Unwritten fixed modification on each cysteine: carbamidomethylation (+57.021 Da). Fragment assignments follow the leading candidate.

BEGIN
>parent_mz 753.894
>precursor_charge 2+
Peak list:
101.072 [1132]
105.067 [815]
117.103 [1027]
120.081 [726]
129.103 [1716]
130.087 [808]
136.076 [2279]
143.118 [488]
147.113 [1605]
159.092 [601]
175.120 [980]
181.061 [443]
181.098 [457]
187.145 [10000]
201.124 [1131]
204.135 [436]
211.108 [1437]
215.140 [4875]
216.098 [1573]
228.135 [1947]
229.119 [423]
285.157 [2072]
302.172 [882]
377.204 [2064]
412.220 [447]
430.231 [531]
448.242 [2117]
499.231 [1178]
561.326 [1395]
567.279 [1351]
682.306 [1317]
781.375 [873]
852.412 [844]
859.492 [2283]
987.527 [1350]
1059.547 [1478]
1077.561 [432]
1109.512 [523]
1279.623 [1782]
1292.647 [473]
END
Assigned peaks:
  147.113 y1
  377.204 y3
  448.242 y4
  561.326 y5
  859.492 y8
  1077.561 y9
  1292.647 y11
  215.140 b2
  302.172 b3
  430.231 b4
  1059.547 b9
  129.103 y1-H2O
  130.087 y1-NH3
  412.220 b4-H2O
  187.145 a2
  201.124 int. LS
  216.098 int. SQ
  101.072 imm(Q)
  159.092 imm(W)
Interpretation: TLSQW[+31.9898]GLQIATEK
Estimated probability: 90%
Theoretical neutral mass: 1505.7726 Da | Intensity explained: 61% | Bond coverage: 8 of 12 | Observed mass: 1505.773 Da

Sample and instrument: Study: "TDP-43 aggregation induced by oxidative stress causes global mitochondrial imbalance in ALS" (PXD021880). The biological source of the sample is Mus musculus. Digestion of the proteins employed trypsin. Instrument of acquisition: Q Exactive HF. Multiply charged fragments may be listed at their singly charged m/z, since the data were charge-deconvoluted.